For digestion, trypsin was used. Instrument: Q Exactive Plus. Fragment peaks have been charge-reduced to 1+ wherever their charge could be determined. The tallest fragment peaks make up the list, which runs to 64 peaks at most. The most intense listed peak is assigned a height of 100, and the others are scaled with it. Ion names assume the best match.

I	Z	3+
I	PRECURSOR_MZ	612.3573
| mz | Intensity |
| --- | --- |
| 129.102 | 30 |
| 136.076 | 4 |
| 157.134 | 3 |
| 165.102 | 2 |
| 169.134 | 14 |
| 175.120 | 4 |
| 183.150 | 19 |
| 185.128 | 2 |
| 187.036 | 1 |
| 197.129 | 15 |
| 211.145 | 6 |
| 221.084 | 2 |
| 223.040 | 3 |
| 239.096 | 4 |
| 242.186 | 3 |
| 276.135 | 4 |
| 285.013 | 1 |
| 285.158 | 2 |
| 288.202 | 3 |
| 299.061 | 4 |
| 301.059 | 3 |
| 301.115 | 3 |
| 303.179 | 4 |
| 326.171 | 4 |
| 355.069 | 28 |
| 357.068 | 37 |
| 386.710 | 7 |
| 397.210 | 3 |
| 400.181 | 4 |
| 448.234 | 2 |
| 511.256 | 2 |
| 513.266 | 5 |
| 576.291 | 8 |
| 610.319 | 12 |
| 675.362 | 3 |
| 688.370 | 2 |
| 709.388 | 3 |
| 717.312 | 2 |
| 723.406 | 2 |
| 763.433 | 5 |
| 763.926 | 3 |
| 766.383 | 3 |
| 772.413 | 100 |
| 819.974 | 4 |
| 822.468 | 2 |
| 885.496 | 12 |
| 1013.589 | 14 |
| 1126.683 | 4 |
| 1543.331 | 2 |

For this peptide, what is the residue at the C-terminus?
Arginine, written R.

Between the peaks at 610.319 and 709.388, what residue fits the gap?
The gap is 99.069, which matches valine (V), residue mass 99.068.

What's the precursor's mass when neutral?
Mass (neutral) 1834.050 Da, computed as (m/z − 1.00728) × 3.

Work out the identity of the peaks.
175.120 y1, 448.234 y4, 576.291 y5, 675.362 y6, 772.413 y7, 386.710 y7(2+), 885.496 y8, 1013.589 y9, 1126.683 y10, 763.433 y14(2+), 819.974 y15(2+), 197.129 b2, 610.319 b6, 709.388 b7, 822.468 b8, 169.134 a2, 183.150 internal PI-CO, 211.145 internal PI, 242.186 internal IK, 301.115 internal DAN, 326.171 internal PID, 397.210 internal PIDA, 400.181 internal DANV

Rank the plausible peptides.
VPIDANVIKIPVQAMAR, probability 0.99